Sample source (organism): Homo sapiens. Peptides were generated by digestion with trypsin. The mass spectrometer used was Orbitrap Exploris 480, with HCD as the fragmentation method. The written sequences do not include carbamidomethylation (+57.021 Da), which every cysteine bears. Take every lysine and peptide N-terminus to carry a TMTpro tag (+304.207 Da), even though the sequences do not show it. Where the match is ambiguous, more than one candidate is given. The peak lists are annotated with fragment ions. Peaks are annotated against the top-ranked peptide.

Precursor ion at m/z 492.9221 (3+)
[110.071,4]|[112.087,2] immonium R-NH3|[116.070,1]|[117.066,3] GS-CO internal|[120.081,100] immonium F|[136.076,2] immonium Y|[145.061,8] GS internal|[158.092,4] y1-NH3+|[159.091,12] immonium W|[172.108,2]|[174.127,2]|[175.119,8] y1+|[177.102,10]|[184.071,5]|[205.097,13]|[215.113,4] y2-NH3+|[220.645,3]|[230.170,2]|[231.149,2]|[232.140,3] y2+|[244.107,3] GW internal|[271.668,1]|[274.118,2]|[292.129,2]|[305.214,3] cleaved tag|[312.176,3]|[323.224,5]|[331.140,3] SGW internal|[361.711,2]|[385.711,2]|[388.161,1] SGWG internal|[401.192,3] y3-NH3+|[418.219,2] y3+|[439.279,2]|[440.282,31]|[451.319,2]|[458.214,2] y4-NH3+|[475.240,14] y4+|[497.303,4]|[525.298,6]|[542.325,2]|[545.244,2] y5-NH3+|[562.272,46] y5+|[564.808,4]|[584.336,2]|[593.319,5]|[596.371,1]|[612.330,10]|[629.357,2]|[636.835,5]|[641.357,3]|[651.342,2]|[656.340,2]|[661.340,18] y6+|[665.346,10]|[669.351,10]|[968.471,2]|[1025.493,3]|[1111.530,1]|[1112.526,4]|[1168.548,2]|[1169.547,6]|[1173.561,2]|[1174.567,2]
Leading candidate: FGSGYVSGWGR
Estimated confidence: high, 99%
PTMs: only the fixed ones
Chemical formula: C62[13C]7H98N16[15N]2O18
Calculated monoisotopic mass: 1475.7482 Da
Intensity explained: 56%
Cleavages seen: 6 of 10
Order not fixed by the main ion series: F1-Y5